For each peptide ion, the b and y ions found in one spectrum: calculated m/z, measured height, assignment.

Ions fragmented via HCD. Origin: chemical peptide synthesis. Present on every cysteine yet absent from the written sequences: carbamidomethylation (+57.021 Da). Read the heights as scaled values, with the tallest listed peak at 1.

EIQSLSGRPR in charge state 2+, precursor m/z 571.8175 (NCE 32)
175.119,0.04 [y1]; 243.134,0.03 [b2]; 272.172,0.05 [y2]; 371.193,0.02 [b3]; 386.725,0.01 [y7^2];
450.754,0.10 [y8^2]; 458.225,0.01 [b4]; 507.296,0.09 [y9^2]; 571.309,0.03 [b5]; 572.326,1.00 [y5];
685.410,0.02 [y6]; 772.442,0.06 [y7]; 871.463,0.03 [b8]; 900.501,0.04 [y8]; 968.516,0.01 [b9]

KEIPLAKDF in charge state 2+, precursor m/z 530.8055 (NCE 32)
166.086,0.10 [y1]; 258.145,0.17 [b2]; 281.113,0.19 [y2]; 297.168,0.04 [y5^2]; 345.695,0.10 [y6^2];
371.229,0.52 [b3]; 409.208,0.27 [y3]; 448.266,0.25 [b8^2]; 468.282,0.04 [b4]; 480.245,0.25 [y4];
581.366,0.06 [b5]; 593.329,0.10 [y5]; 652.403,0.15 [b6]; 690.382,1.00 [y6]; 780.498,0.06 [b7];
803.466,0.21 [y7]; 895.525,0.04 [b8]; 932.509,0.10 [y8]

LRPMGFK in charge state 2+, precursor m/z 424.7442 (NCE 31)
147.113,0.82 [y1]; 270.192,0.38 [b2]; 278.157,0.07 [b5^2]; 290.152,0.03 [y5^2]; 294.181,0.17 [y2];
351.203,0.17 [y3]; 351.691,0.02 [b6^2]; 368.202,0.06 [y6^2]; 482.243,0.05 [y4]; 498.286,0.14 [b4];
555.307,1.00 [b5]; 579.296,0.38 [y5]; 702.376,0.63 [b6]; 735.397,0.05 [y6]

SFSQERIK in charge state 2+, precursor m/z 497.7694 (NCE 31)
147.113,0.12 [y1]; 235.108,0.26 [b2]; 260.197,0.03 [y2]; 322.140,0.03 [b3]; 337.203,0.02 [y5^2];
380.719,0.27 [y6^2]; 416.298,0.07 [y3]; 454.253,0.12 [y7^2]; 545.341,0.15 [y4]; 673.399,0.18 [y5];
735.342,0.06 [b6]; 760.431,1.00 [y6]; 848.426,0.04 [b7]; 907.500,0.01 [y7]

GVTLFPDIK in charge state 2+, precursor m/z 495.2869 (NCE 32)
147.113,0.18 [y1]; 157.097,0.24 [b2]; 258.145,0.37 [b3]; 260.197,0.49 [y2]; 371.229,0.03 [b4];
375.224,0.10 [y3]; 472.277,0.83 [y4]; 518.297,0.02 [b5]; 619.345,1.00 [y5]; 732.429,0.18 [y6];
833.477,0.34 [y7]

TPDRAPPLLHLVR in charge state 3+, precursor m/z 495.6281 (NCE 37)
175.119,0.33 [y1]; 199.108,0.02 [b2]; 235.622,0.03 [b4^2]; 262.669,0.64 [y4^2]; 271.140,0.21 [b5^2];
274.187,0.20 [y2]; 319.211,0.08 [y5^2]; 319.666,0.70 [b6^2]; 368.193,0.24 [b7^2]; 387.271,0.63 [y3];
424.279,0.03 [y7^2]; 424.735,0.02 [b8^2]; 470.236,0.12 [b4]; 472.806,0.06 [y8^2]; 524.330,1.00 [y4];
541.273,0.53 [b5]; 549.806,0.01 [b10^2]; 586.375,0.05 [y10^2]; 637.414,0.54 [y5]; 638.326,0.03 [b6];
643.888,0.05 [y11^2]; 692.415,0.13 [y12^2]; 750.498,0.15 [y6]; 847.551,0.15 [y7]; 848.462,0.27 [b8];
944.604,0.04 [y8]; 961.547,0.12 [b9]; 1015.641,0.02 [y9]

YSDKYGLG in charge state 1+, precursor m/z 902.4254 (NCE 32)
251.103,0.19 [b2]; 366.130,0.25 [b3]; 494.225,0.36 [b4]; 537.303,0.26 [y5]; 652.330,0.08 [y6];
657.288,1.00 [b5]; 714.309,0.42 [b6]; 827.393,0.25 [b7]

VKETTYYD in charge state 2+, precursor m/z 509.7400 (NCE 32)
134.045,0.75 [y1]; 228.171,0.14 [b2]; 297.108,1.00 [y2]; 357.213,0.13 [b3]; 458.261,0.08 [b4];
460.171,0.03 [y3]; 559.309,0.21 [b5]; 722.372,0.76 [b6]; 885.435,0.10 [b7]; 919.404,0.17 [y7]

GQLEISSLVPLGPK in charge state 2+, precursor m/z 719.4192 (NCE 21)
186.087,0.50 [b2]; 244.166,0.04 [y2]; 299.171,0.39 [b3]; 301.187,0.11 [y3]; 414.271,0.01 [y4];
428.214,0.52 [b4]; 505.816,0.02 [y10^2]; 511.324,0.92 [y5]; 541.298,0.52 [b5]; 570.337,0.01 [y11^2];
610.392,0.53 [y6]; 626.879,0.21 [y12^2]; 628.330,0.18 [b6]; 715.362,0.08 [b7]; 723.476,0.22 [y7];
810.508,0.33 [y8]; 828.446,0.14 [b8]; 897.540,1.00 [y9]; 927.515,0.21 [b9]; 1010.624,0.42 [y10];
1137.651,0.02 [b11]; 1139.667,0.26 [y11]; 1252.751,0.13 [y12]

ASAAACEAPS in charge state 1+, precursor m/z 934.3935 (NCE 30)
203.103,0.49 [y2]; 230.114,0.30 [b3]; 274.140,0.18 [y3]; 301.151,0.75 [b4]; 372.188,1.00 [b5];
532.218,0.21 [b6]; 661.261,0.76 [b7]; 732.298,0.56 [b8]